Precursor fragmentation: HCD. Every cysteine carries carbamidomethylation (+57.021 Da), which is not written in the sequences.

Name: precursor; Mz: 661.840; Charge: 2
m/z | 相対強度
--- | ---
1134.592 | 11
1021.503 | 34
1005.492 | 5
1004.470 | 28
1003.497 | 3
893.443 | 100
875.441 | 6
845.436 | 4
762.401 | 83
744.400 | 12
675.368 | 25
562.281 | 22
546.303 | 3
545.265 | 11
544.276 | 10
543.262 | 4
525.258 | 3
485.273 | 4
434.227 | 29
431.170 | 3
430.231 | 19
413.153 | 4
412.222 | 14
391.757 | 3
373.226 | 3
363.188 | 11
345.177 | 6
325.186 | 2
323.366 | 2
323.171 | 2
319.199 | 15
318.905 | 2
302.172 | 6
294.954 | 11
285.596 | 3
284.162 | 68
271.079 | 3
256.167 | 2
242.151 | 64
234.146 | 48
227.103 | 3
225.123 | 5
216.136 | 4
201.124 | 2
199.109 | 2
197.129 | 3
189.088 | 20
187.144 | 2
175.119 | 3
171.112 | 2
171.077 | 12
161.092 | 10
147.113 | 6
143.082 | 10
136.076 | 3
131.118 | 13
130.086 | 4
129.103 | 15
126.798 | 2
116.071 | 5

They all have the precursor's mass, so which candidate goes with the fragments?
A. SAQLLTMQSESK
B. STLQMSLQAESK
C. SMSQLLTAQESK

Which one? B, STLQMSLQAESK. Number of matched b and y ions: 3 for A, 13 for B and 4 for C.

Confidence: firm, 99%
Ion assignments: {"129.103": "y1-H2O", "130.086": "y1-NH3", "147.113": "y1", "161.092": "a2", "171.077": "b2-H2O", "189.088": "b2", "201.124": "internal-SL", "216.136": "y2-H2O", "234.146": "y2", "242.151": "internal-LQ", "284.162": "b3-H2O", "302.172": "b3", "345.177": "y3-H2O", "363.188": "y3", "412.222": "b4-H2O", "430.231": "b4", "434.227": "y4", "543.262": "b5-H2O", "544.276": "y5-H2O", "562.281": "y5", "675.368": "y6", "762.401": "y7", "893.443": "y8", "1003.497": "y9-H2O", "1004.470": "y9-NH3", "1021.503": "y9", "1134.592": "y10"}